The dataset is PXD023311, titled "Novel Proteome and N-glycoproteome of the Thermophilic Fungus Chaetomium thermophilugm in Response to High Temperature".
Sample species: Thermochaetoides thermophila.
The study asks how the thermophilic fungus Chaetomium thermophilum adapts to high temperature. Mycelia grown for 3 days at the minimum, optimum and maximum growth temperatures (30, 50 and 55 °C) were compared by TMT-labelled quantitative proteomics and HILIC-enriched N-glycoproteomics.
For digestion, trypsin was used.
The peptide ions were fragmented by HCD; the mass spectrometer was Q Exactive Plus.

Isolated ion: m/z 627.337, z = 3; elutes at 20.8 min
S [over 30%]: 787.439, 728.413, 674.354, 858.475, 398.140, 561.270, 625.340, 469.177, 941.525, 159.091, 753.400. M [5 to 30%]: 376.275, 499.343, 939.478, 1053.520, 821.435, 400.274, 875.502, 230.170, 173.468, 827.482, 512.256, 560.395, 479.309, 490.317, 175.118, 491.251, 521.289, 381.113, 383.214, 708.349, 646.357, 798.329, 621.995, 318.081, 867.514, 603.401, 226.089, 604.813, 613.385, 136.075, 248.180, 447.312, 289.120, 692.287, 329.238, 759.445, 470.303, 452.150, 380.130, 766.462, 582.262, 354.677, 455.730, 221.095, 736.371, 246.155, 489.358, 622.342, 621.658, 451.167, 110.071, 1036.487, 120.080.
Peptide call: [TMT6plex]-VAVNDVNWQLEHAR 99%
Molecular formula: C80[13C]4H131N24[15N]O24; Matched intensity: 38%; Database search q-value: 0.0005; Taxon: Chaetomium thermophilum; Measured neutral mass: 1878.989 Da
Annotation: {"y1": 175.118, "y2": 246.155, "y3": 383.214, "y4": 512.256, "y5": 625.340, "y6": 753.400, "y7": 939.478, "y8": 1053.520, "b1": 329.238, "b2": 400.274, "b3": 499.343, "b4": 613.385, "b5": 728.413, "b6": 827.482, "b7": 941.525, "y6-NH3": 736.371, "y8-NH3": 1036.487, "p-NH3^3": 621.658, "immonium H": 110.071, "immonium W": 159.091, "tag ion": 230.170, "p-NH3^3 13C": 621.995}